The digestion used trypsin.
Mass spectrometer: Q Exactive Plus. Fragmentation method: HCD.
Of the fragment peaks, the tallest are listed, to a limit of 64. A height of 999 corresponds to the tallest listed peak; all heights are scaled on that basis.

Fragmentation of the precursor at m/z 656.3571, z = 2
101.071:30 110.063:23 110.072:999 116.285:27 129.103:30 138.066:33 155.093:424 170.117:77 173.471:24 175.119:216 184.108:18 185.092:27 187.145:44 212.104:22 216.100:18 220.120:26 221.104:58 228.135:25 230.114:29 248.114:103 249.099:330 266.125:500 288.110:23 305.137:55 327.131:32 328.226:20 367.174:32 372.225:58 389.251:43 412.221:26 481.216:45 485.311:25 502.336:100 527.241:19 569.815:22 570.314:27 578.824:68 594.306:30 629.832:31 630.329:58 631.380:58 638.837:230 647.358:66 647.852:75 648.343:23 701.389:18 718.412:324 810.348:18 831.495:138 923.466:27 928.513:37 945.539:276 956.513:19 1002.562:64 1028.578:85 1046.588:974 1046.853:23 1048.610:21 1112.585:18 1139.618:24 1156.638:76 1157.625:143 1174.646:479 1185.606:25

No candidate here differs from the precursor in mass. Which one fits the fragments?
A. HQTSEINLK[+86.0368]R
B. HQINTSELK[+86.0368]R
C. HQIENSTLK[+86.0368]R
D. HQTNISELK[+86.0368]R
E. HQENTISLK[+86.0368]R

The answer is HQTNISELK[+86.0368]R, option D.

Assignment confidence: very likely
Assigned peaks: 175.119 [y1 +R], 389.251 [y2 +K[+86.0368]], 502.336 [y3 +L], 631.380 [y4 +E], 718.412 [y5 +S], 831.495 [y6 +I], 945.539 [y7 +N], 1046.588 [y8 +T], 1174.646 [y9 +Q], 266.125 [b2 +HQ], 367.174 [b3 +T], 481.216 [b4 +N], 594.306 [b5 +I], 923.466 [b8 +SEL], 372.225 [y2-NH3], 485.311 [y3-NH3], 701.389 [y5-NH3], 928.513 [y7-NH3], 1028.578 [y8-H2O], 1156.638 [y9-H2O], 1157.625 [y9-NH3], 578.824 [y9-H2O²⁺], 248.114 [b2-H2O], 249.099 [b2-NH3], 212.104 [int. QT-H2O], 216.100 [int. TN], 228.135 [int. NI], 230.114 [int. QT], 328.226 [int. LK[+86.0368]], 101.071 [Q immonium], 110.072 [H immonium]